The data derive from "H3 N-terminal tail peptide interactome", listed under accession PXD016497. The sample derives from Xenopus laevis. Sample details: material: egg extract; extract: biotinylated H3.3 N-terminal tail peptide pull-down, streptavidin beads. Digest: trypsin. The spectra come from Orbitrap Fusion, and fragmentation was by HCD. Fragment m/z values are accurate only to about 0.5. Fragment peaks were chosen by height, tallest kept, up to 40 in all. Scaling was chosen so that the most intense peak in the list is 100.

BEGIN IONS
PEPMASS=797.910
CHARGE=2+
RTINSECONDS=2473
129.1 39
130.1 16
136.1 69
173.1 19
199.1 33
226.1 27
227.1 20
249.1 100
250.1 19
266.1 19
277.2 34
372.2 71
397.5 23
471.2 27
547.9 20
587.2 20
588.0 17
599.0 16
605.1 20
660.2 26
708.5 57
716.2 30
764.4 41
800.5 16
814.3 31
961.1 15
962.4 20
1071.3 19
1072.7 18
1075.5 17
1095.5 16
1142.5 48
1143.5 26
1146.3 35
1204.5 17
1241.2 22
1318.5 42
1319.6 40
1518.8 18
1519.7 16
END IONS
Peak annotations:
| m/z | ion |
|---|---|
| 249.1 | a2 |
| 372.2 | y3 |
| 1318.5 | y11 |
| 1319.6 | y11 iso1 |
| 129.1 | y1-H2O |
| 277.2 | b2 |
| 814.3 | y7 |
| 716.2 | y12 2+ |
| 471.2 | y4 |
| 660.2 | y11 2+ |
| 1204.5 | y10 |
| 1075.5 | y9 |
Leading candidate: YINENFVEDVPKK - near certain
Mods: none; Theoretical neutral mass: 1593.8039 Da; Share of listed intensity explained: 40%; Bond coverage: 7 of 12; Observed mass: 1593.805 Da